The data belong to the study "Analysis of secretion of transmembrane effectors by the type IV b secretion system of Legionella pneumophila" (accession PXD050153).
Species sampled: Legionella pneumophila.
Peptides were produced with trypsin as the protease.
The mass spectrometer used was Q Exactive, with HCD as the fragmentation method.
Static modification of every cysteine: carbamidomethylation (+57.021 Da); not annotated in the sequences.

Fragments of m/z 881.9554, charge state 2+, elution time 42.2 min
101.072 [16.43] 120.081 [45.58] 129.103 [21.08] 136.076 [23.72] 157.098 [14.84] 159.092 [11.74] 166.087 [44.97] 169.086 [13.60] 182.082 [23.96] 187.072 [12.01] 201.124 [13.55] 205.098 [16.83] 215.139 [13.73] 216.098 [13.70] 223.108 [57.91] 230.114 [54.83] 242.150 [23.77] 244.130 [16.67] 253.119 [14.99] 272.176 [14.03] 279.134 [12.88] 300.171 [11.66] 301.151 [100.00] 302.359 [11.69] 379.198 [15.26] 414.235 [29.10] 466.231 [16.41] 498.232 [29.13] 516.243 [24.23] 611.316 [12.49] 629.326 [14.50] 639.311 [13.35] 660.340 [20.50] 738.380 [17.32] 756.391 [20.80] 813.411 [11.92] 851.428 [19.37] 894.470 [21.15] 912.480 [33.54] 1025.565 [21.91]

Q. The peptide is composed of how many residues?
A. Residues: 19.

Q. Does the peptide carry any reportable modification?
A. The answer is no.

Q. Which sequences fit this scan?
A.
  TQALGEGVGVIGSQSGVGF: secure, 99%

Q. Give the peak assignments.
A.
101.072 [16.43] [Q immonium] 120.081 [45.58] [F immonium] 129.103 [21.08] [internal GV-CO] 136.076 [23.72] [?] 157.098 [14.84] [internal GV] 159.092 [11.74] [?] 166.087 [44.97] [y1] 169.086 [13.60] [?] 182.082 [23.96] [?] 187.072 [12.01] [internal GE] 201.124 [13.55] [?] 205.098 [16.83] [y2-H2O] 215.139 [13.73] [?] 216.098 [13.70] [internal SQ] 223.108 [57.91] [y2] 230.114 [54.83] [b2] 242.150 [23.77] [internal ALG] 244.130 [16.67] [internal SGV] 253.119 [14.99] [?] 272.176 [14.03] [?] 279.134 [12.88] [?] 300.171 [11.66] [?] 301.151 [100.00] [b3] 302.359 [11.69] [?] 379.198 [15.26] [y4] 414.235 [29.10] [b4] 466.231 [16.41] [y5] 498.232 [29.13] [?] 516.243 [24.23] [?] 611.316 [12.49] [?] 629.326 [14.50] [?] 639.311 [13.35] [b7-H2O] 660.340 [20.50] [?] 738.380 [17.32] [b8-H2O] 756.391 [20.80] [b8] 813.411 [11.92] [b9] 851.428 [19.37] [y9] 894.470 [21.15] [b10-H2O] 912.480 [33.54] [b10] 1025.565 [21.91] [b11]